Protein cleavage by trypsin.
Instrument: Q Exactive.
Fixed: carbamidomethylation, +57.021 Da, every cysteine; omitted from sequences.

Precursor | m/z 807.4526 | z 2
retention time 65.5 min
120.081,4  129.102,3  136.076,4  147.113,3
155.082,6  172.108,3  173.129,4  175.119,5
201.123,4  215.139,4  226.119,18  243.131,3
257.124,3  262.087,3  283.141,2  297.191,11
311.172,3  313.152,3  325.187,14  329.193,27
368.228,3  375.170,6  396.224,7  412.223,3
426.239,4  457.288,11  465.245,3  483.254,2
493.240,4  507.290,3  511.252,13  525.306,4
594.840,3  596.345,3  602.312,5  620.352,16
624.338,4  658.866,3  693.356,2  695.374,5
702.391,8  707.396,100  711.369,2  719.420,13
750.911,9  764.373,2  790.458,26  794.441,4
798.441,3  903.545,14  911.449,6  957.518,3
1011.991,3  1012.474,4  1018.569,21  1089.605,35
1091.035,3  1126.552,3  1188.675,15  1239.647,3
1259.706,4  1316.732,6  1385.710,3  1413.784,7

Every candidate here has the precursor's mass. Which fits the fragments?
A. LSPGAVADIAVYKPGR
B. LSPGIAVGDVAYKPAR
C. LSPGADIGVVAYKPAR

Option A.

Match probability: 0.99
Fragment annotation:
175.119  y1 +R
329.193  y3 +PG
457.288  y4 +K
620.352  y5 +Y
719.420  y6 +V
790.458  y7 +A
903.545  y8 +I
1018.569  y9 +D
1089.605  y10 +A
1188.675  y11 +V
594.840  y11++
1259.706  y12 +A
1316.732  y13 +G
658.866  y13++
1413.784  y14 +P
707.396  y14++
750.911  y15++ +S
201.123  b2 +LS
426.239  b5 +PGA
525.306  b6 +V
596.345  b7 +A
711.369  b8 +D
702.391  y6-NH3
507.290  b6-H2O
693.356  b8-H2O
173.129  a2
798.441  p-H2O++
155.082  int. PG
226.119  int. PGA
313.152  int. SPGA
325.187  int. PGAV
396.224  int. PGAVA
511.252  int. PGAVAD
136.076  Y immonium